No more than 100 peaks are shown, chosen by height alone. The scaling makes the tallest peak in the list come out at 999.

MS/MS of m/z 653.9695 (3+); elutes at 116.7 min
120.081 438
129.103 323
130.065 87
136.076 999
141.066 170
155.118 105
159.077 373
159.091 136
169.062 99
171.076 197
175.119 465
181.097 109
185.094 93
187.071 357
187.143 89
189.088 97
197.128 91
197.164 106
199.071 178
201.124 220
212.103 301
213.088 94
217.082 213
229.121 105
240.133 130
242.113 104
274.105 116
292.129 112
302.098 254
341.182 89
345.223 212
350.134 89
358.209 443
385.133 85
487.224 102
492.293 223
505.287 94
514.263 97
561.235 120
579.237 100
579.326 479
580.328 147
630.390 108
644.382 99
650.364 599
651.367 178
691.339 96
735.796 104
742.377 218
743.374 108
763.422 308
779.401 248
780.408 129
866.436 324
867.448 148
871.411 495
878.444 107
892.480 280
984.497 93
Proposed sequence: DAYQTLSEGESEASFAVR
Estimated probability: 99%
Mods: none; Molecular formula: C83H126N22O33; Theoretical neutral mass: 1958.8858 Da; Error: +0.5 ppm; Share of listed intensity explained: 55%; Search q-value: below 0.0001; Measured neutral mass: 1958.887 Da; Stretches of unproven order: D1-A2, Q4-T5, L6-E10, A16-V17
Peak identities:
- Imm-F, 120.081
- Imm-Y, 136.076
- a2, 159.077
- b2-18, 169.062
- y1, 175.119
- b2, 187.071
- int. SE-28, 189.088
- int. SE-18, 199.071
- int. LS, 201.124
- int. SE, 217.082
- int. SEG, 274.105
- int. YQ, 292.129
- y3, 345.223
- b3, 350.134
- y4, 492.293
- b5-18, 561.235
- b5, 579.237
- y5, 579.326
- y5 iso1, 580.328
- y6, 650.364
- y6 iso1, 651.367
- y13^2, 691.339
- y7, 779.401
- y7 iso1, 780.408
- y8, 866.436
Looks chimeric with: IREDLDELASVESFPNK [z=3] - y3 358.209, b4 514.263, b6 742.377, b7 871.411, b8 984.497

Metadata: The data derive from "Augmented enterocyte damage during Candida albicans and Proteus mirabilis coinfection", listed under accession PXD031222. Species listed for the study: Candida albicans and Proteus mirabilis HI4320. Experimental condition: strain: HI4320; medium: KBM cell culture medium; treatment: none (unconditioned medium); time: 5 h. Protease: trypsin. Mass spectrometer used: Q Exactive HF.